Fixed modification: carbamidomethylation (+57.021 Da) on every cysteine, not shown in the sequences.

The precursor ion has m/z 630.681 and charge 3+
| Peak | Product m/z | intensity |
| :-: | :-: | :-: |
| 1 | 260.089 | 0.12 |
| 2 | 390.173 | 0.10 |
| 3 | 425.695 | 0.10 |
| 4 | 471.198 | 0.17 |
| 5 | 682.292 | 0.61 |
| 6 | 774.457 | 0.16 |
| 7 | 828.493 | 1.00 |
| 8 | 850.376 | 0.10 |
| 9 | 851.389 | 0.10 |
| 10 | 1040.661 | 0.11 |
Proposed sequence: DHAFPNPAVLPSVVVTAR
How sure: 90%
Intensity explained: 80% | Bond coverage: 5 of 17 | Neutral mass: 1889.021 Da | Order taken from the database: D1-F4, P5-N6, V9-L10, P11-R18
Explained peaks:
y8	828.493
b4	471.198
b6	682.292
b7^2	390.173
b8	850.376
b8^2	425.695

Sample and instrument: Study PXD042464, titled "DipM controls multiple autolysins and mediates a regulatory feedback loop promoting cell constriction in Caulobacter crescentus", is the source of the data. Sample organism: Caulobacter vibrioides. The study maps protein interaction partners of the cell-division regulator DipM and its autolysin targets in Caulobacter crescentus by crosslinking co-immunoprecipitation and mass spectrometry. These runs belong to the SdpA-FLAG bait experiment, in which the FLAG-tagged lytic transglycosylase SdpA is compared with an untagged SdpA control strain. Recorded for this sample: strain: NA1000 derivative; material: cells; extract: anti-FLAG co-immunoprecipitation after formaldehyde crosslinking. The peptides result from digestion with trypsin. The fragmentation method was HCD, and the measurements were made on Q Exactive Plus.